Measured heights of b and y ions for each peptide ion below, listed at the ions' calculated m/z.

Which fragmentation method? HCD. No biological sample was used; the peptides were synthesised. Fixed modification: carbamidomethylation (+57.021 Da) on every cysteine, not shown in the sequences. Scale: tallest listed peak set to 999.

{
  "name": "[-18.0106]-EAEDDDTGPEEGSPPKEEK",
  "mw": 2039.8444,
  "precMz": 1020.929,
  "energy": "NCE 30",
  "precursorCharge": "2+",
  "ms2": [[147.11, 80, "y1"], [183.08, 30, "b2"], [276.16, 130, "y2"], [312.12, 70, "b3"], [405.20, 100, "y3"], [427.15, 90, "b4"], [533.29, 40, "y4"], [542.17, 110, "b5"], [613.80, 110, "y11^2+"], [630.35, 150, "y5"], [642.31, 140, "y12^2+"], [657.20, 90, "b6"], [692.83, 320, "y13^2+"], [727.40, 999, "y6"], [750.35, 150, "y14^2+"], [758.25, 260, "b7"], [807.86, 150, "y15^2+"], [814.43, 100, "y7"], [815.27, 40, "b8"], [865.37, 70, "y16^2+"], [871.45, 320, "y8"], [912.32, 10, "b9"], [929.89, 30, "y17^2+"], [1000.49, 150, "y9"], [1041.36, 20, "b10"], [1129.54, 40, "y10"], [1170.41, 30, "b11"], [1226.59, 250, "y11"], [1283.61, 310, "y12"], [1384.66, 90, "y13"], [1499.69, 30, "y14"], [1765.70, 30, "b17"], [1894.75, 20, "b18"]]
}

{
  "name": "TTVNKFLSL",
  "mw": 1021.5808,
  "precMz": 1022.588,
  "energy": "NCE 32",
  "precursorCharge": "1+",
  "ms2": [[203.10, 120, "b2"], [302.17, 70, "b3"], [416.21, 250, "b4"], [544.31, 300, "b5"], [607.38, 160, "y5"], [691.38, 999, "b6"], [721.42, 100, "y6"], [804.46, 430, "b7"], [891.49, 130, "b8"]]
}

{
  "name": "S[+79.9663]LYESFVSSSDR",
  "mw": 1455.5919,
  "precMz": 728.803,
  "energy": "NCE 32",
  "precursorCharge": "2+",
  "ms2": [[175.12, 160, "y1"], [281.09, 120, "b2"], [290.15, 20, "y2"], [377.18, 70, "y3"], [444.15, 190, "b3"], [464.21, 130, "y4"], [551.24, 579, "y5"], [650.31, 410, "y6"], [797.38, 380, "y7"], [884.41, 899, "y8"], [1013.45, 999, "y9"], [1176.52, 300, "y10"]]
}

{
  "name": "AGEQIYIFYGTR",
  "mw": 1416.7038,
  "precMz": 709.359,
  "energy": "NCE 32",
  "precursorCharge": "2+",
  "ms2": [[129.07, 100, "b2"], [175.12, 40, "y1"], [258.11, 280, "b3"], [276.17, 20, "y2"], [333.19, 100, "y3"], [386.17, 230, "b4"], [496.25, 140, "y4"], [499.25, 70, "b5"], [643.32, 370, "y5"], [662.31, 30, "b6"], [756.40, 350, "y6"], [919.47, 999, "y7"], [1032.55, 350, "y8"], [1160.61, 90, "y9"]]
}

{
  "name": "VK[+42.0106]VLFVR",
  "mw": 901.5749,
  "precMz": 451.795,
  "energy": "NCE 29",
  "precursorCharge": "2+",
  "ms2": [[175.12, 100, "y1"], [270.18, 500, "b2"], [274.19, 20, "y2"], [369.25, 70, "b3"], [402.26, 110, "y6^2+"], [421.26, 120, "y3"], [534.34, 420, "y4"], [633.41, 999, "y5"], [803.51, 250, "y6"]]
}

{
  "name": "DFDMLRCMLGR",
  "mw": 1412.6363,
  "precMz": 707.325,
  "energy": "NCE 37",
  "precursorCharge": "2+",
  "ms2": [[175.12, 410, "y1"], [232.14, 150, "y2"], [263.10, 280, "b2"], [345.22, 90, "y3"], [378.13, 559, "b3"], [396.70, 30, "y6^2+"], [453.24, 60, "y7^2+"], [469.70, 20, "b7^2+"], [476.26, 90, "y4"], [509.17, 50, "b4"], [518.76, 999, "y8^2+"], [576.28, 50, "y9^2+"], [622.25, 20, "b5"], [636.30, 320, "y5"], [649.81, 719, "y10^2+"], [778.36, 70, "b6"], [938.39, 70, "b7"], [1069.43, 80, "b8"], [1182.51, 40, "b9"], [1239.53, 70, "b10"]]
}

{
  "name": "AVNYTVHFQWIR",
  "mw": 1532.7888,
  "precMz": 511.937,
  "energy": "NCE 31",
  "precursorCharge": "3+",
  "ms2": [[171.11, 470, "b2"], [175.12, 300, "y1"], [285.16, 70, "b3"], [288.20, 70, "y2"], [443.74, 669, "y6^2+"], [448.22, 30, "b4"], [474.28, 180, "y3"], [493.27, 210, "y7^2+"], [543.80, 360, "y8^2+"], [602.34, 350, "y4"], [625.33, 440, "y9^2+"], [682.35, 999, "y10^2+"], [731.88, 60, "y11^2+"], [749.41, 839, "y5"], [886.47, 979, "y6"], [985.54, 380, "y7"], [1086.58, 410, "y8"], [1249.65, 30, "y9"]]
}

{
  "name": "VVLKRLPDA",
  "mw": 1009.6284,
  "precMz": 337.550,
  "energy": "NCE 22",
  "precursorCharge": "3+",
  "ms2": [[199.14, 60, "b2"], [302.13, 30, "y3"], [350.21, 50, "y6^2+"], [406.75, 779, "y7^2+"], [456.29, 999, "y8^2+"], [461.30, 110, "b8^2+"], [571.32, 40, "y5"], [699.41, 120, "y6"], [812.50, 20, "y7"]]
}

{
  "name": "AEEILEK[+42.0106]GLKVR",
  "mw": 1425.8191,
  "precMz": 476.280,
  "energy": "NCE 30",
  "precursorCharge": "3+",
  "ms2": [[175.12, 80, "y1"], [201.09, 549, "b2"], [274.19, 40, "y2"], [330.13, 160, "b3"], [371.75, 240, "y6^2+"], [402.28, 90, "y3"], [436.27, 320, "y7^2+"], [443.21, 10, "b4"], [492.81, 999, "y8^2+"], [515.37, 30, "y4"], [549.36, 529, "y9^2+"], [572.39, 300, "y5"], [613.88, 909, "y10^2+"], [678.40, 130, "y11^2+"], [742.49, 240, "y6"], [871.54, 240, "y7"], [984.62, 190, "y8"]]
}

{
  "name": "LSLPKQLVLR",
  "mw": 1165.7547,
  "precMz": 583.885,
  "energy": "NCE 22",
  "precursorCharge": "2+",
  "ms2": [[175.12, 70, "y1"], [201.12, 100, "b2"], [288.20, 30, "y2"], [314.21, 30, "b3"], [378.76, 20, "y6^2+"], [387.27, 30, "y3"], [427.28, 999, "y7^2+"], [483.83, 509, "y8^2+"], [500.36, 30, "y4"], [527.34, 220, "y9^2+"], [539.36, 10, "b5"], [628.41, 120, "y5"], [667.41, 20, "b6"], [756.51, 50, "y6"], [853.56, 669, "y7"], [879.57, 20, "b8"], [966.65, 30, "y8"], [992.65, 40, "b9"]]
}

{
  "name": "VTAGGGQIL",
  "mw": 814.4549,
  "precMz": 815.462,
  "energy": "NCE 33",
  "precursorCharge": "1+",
  "ms2": [[132.10, 110, "y1"], [201.12, 70, "b2"], [245.19, 110, "y2"], [329.18, 140, "b4"], [386.20, 140, "b5"], [443.22, 200, "b6"], [571.28, 999, "b7"], [615.35, 90, "y7"], [684.37, 370, "b8"]]
}

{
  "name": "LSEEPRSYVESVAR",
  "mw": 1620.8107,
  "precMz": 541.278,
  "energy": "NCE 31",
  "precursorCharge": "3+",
  "ms2": [[175.12, 30, "y1"], [201.12, 70, "b2"], [246.16, 20, "y2"], [432.26, 60, "y4"], [561.30, 70, "y5"], [582.31, 420, "y10^2+"], [646.83, 130, "y11^2+"], [660.37, 20, "y6"], [711.35, 490, "y12^2+"], [712.36, 60, "b6"], [754.87, 999, "y13^2+"], [910.46, 10, "y8"], [962.46, 20, "b8"]]
}

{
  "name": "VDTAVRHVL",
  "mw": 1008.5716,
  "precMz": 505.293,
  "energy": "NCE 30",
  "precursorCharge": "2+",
  "ms2": [[132.10, 180, "y1"], [215.10, 679, "b2"], [231.17, 240, "y2"], [316.15, 180, "b3"], [347.72, 120, "y6^2+"], [390.21, 679, "b7^2+"], [398.25, 969, "y7^2+"], [439.75, 490, "b8^2+"], [455.76, 609, "y8^2+"], [524.33, 230, "y4"], [623.40, 400, "y5"], [642.36, 200, "b6"], [694.44, 470, "y6"], [779.42, 989, "b7"], [795.48, 999, "y7"], [910.51, 819, "y8"]]
}

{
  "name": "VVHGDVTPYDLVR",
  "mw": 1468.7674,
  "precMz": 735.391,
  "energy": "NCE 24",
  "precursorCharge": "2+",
  "ms2": [[175.12, 20, "y1"], [199.14, 10, "b2"], [336.20, 150, "b3"], [387.27, 30, "y3"], [393.22, 30, "b4"], [508.25, 40, "b5"], [607.32, 60, "b6"], [636.32, 999, "y11^2+"], [685.86, 70, "y12^2+"], [708.37, 40, "b7"], [762.41, 80, "y6"], [863.46, 90, "y7"], [962.53, 40, "y8"], [1077.56, 40, "y9"], [1083.51, 20, "b10"], [1134.58, 190, "y10"], [1271.64, 30, "y11"], [1295.66, 10, "b12"]]
}